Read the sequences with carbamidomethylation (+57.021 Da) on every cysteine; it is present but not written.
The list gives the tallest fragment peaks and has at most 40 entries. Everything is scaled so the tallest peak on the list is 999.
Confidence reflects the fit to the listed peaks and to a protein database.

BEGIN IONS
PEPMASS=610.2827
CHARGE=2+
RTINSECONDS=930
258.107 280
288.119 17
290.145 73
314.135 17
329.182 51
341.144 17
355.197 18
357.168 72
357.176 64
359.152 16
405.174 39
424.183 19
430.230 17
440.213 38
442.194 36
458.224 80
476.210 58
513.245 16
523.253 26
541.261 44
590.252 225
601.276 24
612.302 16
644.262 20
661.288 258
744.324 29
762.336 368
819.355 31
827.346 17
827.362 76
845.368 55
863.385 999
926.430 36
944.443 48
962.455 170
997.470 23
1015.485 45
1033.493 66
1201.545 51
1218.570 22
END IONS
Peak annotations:
| m/z | ion |
|---|---|
| 290.15 | y2 |
| 405.17 | y3 |
| 476.21 | y4 |
| 590.25 | y5 |
| 661.29 | y6 |
| 762.34 | y7 |
| 863.39 | y8 |
| 962.46 | y9 |
| 1033.49 | y10 |
| 258.11 | b3 |
| 357.18 | b4 |
| 458.22 | b5 |
| 644.26 | y6-NH3 |
| 744.32 | y7-H2O |
| 845.37 | y8-H2O |
| 944.44 | y9-H2O |
| 1015.49 | y10-H2O |
| 440.21 | b5-H2O |
| 541.26 | b6-H2O |
| 612.30 | b7-H2O |
| 329.18 | a4 |
| 430.23 | a5 |
| 601.28 | parent-H2O 2+ |
Potential peptides:
1) DAAVTTANADDR (0.99)
Backbone bonds with an ion: 9 of 11
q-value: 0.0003
Termini: one end was not made by the enzyme
Order not fixed by the main ion series: D1-A2, D11-R12

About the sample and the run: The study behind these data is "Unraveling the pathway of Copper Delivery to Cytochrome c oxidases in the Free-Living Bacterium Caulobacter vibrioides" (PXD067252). The sample material stems from Caulobacter vibrioides NA1000. The sample: strain: NA1000; material: whole cells. Proteins were digested with trypsin. Acquisition was done on timsTOF Pro.